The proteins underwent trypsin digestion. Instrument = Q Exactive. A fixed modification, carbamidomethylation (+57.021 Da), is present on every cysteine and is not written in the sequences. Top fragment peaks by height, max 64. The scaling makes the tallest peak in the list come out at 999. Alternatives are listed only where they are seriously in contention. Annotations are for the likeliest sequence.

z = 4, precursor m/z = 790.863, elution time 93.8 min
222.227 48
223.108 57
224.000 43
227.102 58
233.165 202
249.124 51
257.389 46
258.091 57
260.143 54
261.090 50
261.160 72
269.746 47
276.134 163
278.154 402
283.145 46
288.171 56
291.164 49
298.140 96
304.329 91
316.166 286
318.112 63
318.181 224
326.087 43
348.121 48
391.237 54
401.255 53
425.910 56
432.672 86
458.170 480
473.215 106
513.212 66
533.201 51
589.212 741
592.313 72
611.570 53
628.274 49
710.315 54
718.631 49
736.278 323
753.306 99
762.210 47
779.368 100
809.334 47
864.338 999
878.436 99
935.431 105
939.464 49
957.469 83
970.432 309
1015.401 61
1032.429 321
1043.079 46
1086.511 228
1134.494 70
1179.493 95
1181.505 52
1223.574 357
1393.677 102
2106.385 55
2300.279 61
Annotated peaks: 227.102 = internal PE; 233.165 = internal FL-CO; 258.091 = b2; 260.143 = y2-H2O; 261.090 = internal ME; 261.160 = internal FL; 276.134 = internal FQ; 278.154 = y2; 298.140 = internal PEA; 316.166 = internal PAF; 318.112 = internal GME; 318.181 = internal FLG; 348.121 = internal MES; 391.237 = y3; 458.170 = b4; 589.212 = b5; 592.313 = y5; 736.278 = b6; 864.338 = b7; 939.464 = y8-H2O; 957.469 = y8; 1015.401 = b9-NH3; 1032.429 = b9; 1086.511 = y9; 1179.493 = b10; 1223.574 = y10; 1393.677 = y12
Sequences that fit:
1) CPEAMFQPAFLGMESAGIHETTYNSIMK - 99%
Mods: only the fixed ones
Chemical formula: C138H210N34O43S4
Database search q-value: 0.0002